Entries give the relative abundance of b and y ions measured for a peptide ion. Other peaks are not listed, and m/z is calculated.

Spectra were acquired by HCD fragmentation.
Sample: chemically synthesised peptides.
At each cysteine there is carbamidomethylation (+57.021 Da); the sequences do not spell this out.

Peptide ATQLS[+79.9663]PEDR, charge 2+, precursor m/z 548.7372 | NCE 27
173.0921	440	b2
175.1190	330	y1
290.1459	260	y2
301.1506	569	b3
419.1885	210	y3
462.6948	819	y7^2+
513.2186	420	y8^2+
516.2413	999	y4
683.2396	969	y5
796.3237	949	y6

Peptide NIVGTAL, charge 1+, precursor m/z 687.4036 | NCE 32
132.1019	94	y1
203.1390	247	y2
228.1343	999	b2
304.1867	141	y3
327.2027	482	b3
361.2082	153	y4
384.2242	235	b4
460.2766	106	y5
485.2718	106	b5
556.3090	106	b6

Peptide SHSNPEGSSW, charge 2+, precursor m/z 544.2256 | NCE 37
205.0972	999	y1
225.0982	639	b2
292.1292	569	y2
312.1302	200	b3
326.6379	20	b6^2+
355.1486	20	b7^2+
426.1732	569	b4
523.2260	80	b5
565.2253	30	y5
652.2686	110	b6
662.2780	50	y6
709.2900	120	b7
796.3220	120	b8
883.3541	60	b9

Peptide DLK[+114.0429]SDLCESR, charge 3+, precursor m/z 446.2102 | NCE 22
175.1190	40	y1
229.1183	150	b2
236.1317	10	b3^2+
262.1510	140	y2
276.1158	130	y4^2+
332.6578	70	y5^2+
337.1612	30	b5^2+
390.1713	10	y6^2+
391.1936	330	y3
393.7032	30	b6^2+
433.6873	80	y7^2+
471.2562	110	b3
551.2242	559	y4
554.7562	999	y8^2+
558.2882	70	b4
664.3083	90	y5
673.3151	130	b5
779.3352	50	y6
786.3992	70	b6
866.3672	30	y7

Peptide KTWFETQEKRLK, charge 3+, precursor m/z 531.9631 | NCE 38
147.1128	170	y1
230.1499	106	b2
260.1969	85	y2
272.7001	21	y4^2+
401.2507	21	y6^2+
416.2292	43	b3
416.2980	468	y3
451.7745	319	y7^2+
516.2958	170	y8^2+
544.3929	808	y4
563.2977	128	b4
589.8300	531	y9^2+
673.4355	702	y5
682.8697	255	y10^2+
692.3402	106	b5
724.3882	85	b11^2+
733.3936	234	y11^2+
801.4941	531	y6
902.5418	956	y7
1031.5844	850	y8
1178.6528	999	y9

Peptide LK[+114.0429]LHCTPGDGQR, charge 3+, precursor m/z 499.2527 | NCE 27
175.1190	30	y1
303.6897	50	b4^2+
315.1537	420	y6^2+
356.2292	60	b2
360.1990	150	y3
365.6776	40	y7^2+
383.7051	130	b5^2+
434.2289	260	b6^2+
445.6929	20	y8^2+
469.3133	20	b3
475.2259	50	y4
482.7553	10	b7^2+
511.2660	10	b8^2+
514.2224	80	y9^2+
532.2474	200	y5
568.7795	20	b9^2+
570.7643	190	y10^2+
606.3722	120	b4
629.3002	999	y6
691.8333	300	y11^2+
730.3478	110	y7
766.4028	30	b5
867.4506	110	b6
890.3785	80	y8

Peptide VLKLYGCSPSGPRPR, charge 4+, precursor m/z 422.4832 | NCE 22
175.1190	10	y1
213.1598	70	b2
256.1488	30	y7^3+
285.1595	20	y8^3+
338.5030	20	y9^3+
383.7196	270	y7^2+
427.2356	290	y8^2+
449.5593	10	y12^3+
492.2576	989	y13^3+
507.2509	100	y9^2+
529.9523	999	y14^3+
535.7617	210	y10^2+
617.2933	200	y11^2+
673.8353	290	y12^2+

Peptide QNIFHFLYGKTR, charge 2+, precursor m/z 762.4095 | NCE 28
175.1190	160	y1
243.1088	519	b2
276.1666	120	y2
356.1928	480	b3
461.2831	280	y4
503.2613	80	b4
511.2825	360	y8^2+
584.8167	320	y9^2+
624.3464	400	y5
640.3202	160	b5
641.3588	240	y10^2+
698.3802	200	y11^2+
737.4304	639	y6
787.3886	160	b6
884.4988	999	y7
900.4727	120	b7
1021.5578	959	y8
1063.5360	40	b8
1168.6262	799	y9
1281.7102	200	y10

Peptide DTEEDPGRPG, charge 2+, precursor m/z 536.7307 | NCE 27
173.0921	200	y2
217.0819	160	b2
242.1373	90	y5^2+
299.6508	30	y6^2+
329.1932	20	y3
346.1245	100	b3
386.2146	50	y4
428.6934	40	y8^2+
450.6883	10	b8^2+
475.1671	80	b4
483.2674	999	y5
590.1940	80	b5
598.2944	350	y6
727.3369	340	y7
856.3795	260	y8
900.3694	160	b8